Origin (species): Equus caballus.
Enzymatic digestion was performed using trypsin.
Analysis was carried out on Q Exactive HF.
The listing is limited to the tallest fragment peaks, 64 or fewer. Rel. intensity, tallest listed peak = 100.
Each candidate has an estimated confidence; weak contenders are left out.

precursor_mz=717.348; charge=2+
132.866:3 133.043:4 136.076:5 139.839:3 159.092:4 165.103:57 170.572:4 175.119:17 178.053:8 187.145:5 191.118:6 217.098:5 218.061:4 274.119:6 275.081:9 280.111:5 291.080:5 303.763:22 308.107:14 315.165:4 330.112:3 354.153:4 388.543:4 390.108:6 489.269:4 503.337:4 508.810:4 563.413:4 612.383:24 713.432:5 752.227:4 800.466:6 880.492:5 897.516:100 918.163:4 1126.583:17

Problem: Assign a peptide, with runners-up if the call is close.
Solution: FC[+57.0215]GGDPSTPIQVR
How sure: 99%

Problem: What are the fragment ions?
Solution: 175.12 y1; 612.38 y5; 713.43 y6; 800.47 y7; 897.52 y8; 1126.58 y11; 308.11 b2; 880.49 y8-NH3; 280.11 a2; 218.06 int C[+57.0215]G; 275.08 int C[+57.0215]GG; 390.11 int C[+57.0215]GGD; 133.04 Imm-C(cam)